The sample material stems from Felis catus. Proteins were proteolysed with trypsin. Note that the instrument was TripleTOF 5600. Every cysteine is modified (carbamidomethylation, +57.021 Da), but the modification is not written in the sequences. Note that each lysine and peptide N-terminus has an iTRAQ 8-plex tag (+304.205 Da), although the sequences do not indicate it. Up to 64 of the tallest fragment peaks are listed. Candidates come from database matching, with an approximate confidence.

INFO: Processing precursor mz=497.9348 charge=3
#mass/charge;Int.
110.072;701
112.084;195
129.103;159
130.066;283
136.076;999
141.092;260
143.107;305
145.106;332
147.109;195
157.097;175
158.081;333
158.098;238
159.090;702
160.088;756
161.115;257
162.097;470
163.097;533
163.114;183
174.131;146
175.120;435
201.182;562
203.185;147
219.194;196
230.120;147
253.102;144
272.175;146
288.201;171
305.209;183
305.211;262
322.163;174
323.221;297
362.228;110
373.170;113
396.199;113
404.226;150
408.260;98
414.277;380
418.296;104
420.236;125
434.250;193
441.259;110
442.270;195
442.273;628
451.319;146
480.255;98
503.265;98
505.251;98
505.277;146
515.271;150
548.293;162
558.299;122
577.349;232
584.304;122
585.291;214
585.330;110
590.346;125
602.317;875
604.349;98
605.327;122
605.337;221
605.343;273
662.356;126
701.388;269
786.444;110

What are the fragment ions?
| m/z | ion |
|---|---|
| 175.120 | y1 |
| 404.226 | y3 |
| 505.277 | y4 |
| 701.388 | y6 |
| 442.273 | b1 |
| 605.337 | b2 |
| 414.277 | a1 |
| 577.349 | a2 |
| 110.072 | immonium H |
| 136.076 | immonium Y |
| 159.090 | immonium W |
| 305.211 | cleaved tag |

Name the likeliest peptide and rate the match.
HYWVPTTQR [99%]